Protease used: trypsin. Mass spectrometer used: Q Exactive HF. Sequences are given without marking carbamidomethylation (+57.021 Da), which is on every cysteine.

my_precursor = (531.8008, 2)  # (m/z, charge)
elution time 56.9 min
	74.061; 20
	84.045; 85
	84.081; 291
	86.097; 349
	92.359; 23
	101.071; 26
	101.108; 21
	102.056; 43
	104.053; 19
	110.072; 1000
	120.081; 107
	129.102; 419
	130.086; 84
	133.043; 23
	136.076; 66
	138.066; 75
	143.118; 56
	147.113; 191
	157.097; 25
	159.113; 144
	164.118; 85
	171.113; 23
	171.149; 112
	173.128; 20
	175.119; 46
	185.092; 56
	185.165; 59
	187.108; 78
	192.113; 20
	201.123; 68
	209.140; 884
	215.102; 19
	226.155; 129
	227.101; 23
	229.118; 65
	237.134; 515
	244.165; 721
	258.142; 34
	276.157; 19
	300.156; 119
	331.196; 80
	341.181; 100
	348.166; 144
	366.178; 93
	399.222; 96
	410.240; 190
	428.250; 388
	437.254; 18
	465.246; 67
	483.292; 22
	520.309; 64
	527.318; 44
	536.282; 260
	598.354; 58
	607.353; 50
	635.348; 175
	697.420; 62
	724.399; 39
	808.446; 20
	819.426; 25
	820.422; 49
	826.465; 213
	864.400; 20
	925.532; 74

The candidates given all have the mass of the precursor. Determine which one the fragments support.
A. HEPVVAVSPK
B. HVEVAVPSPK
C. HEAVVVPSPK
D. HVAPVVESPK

B. b and y ion matches: 5 for A, 14 for B, 9 for C and 7 for D.

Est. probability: 0.99
Ions assigned: 147.113 (y1) | 244.165 (y2) | 331.196 (y3) | 428.250 (y4) | 527.318 (y5) | 598.354 (y6) | 697.420 (y7) | 826.465 (y8) | 925.532 (y9) | 237.134 (b2) | 366.178 (b3) | 465.246 (b4) | 536.282 (b5) | 635.348 (b6) | 129.102 (y1-H2O) | 130.086 (y1-NH3) | 226.155 (y2-H2O) | 410.240 (y4-H2O) | 348.166 (b3-H2O) | 209.140 (a2) | 607.353 (a6) | 143.118 (int VA-CO) | 157.097 (int PS-CO) | 171.113 (int VA) | 185.092 (int PS) | 201.123 (int VE-CO) | 229.118 (int VE) | 300.156 (int EVA) | 399.222 (int VEVA) | 84.045 (Imm-E-H2O) | 84.081 (Imm-K-NH3) | 101.108 (Imm-K) | 102.056 (Imm-E) | 110.072 (Imm-H)